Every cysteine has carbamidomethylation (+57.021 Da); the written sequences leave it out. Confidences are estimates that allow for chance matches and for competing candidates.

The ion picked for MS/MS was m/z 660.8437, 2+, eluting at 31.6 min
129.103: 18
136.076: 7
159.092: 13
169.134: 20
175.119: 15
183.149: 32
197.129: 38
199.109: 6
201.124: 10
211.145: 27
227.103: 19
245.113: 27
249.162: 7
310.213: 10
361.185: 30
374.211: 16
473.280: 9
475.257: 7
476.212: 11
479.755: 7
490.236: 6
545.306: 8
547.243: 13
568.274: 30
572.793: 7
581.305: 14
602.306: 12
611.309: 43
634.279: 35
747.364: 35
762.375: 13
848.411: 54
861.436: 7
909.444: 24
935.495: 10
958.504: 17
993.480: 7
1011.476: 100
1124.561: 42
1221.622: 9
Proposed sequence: VPIYTLSAN(+0.98)GER (very strong, 99%)
Molecular formula: C58H93N15O20 | Intensity explained: 70% | Bonds covered: 10 of 11 | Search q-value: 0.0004
Fragment ions: y(1) at 175.12, y(3) at 361.19, y(4) at 476.21, y(5) at 547.24, y(6) at 634.28, y(7) at 747.36, y(8) at 848.41, y(9) at 1011.48, y(10) at 1124.56, y(11) at 1221.62, y(11) 2+ at 611.31, b(2) at 197.13, b(3) at 310.21, b(4) at 473.28, y(11)-H2O 2+ at 602.31, a(2) at 169.13, int. PI-CO at 183.15, int. LS at 201.12, int. PI at 211.15, int. PIY at 374.21, int. PIYT at 475.26, imm. Y at 136.08

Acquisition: Digested with trypsin. Acquisition details: instrument LTQ Orbitrap Elite, fragmentation HCD.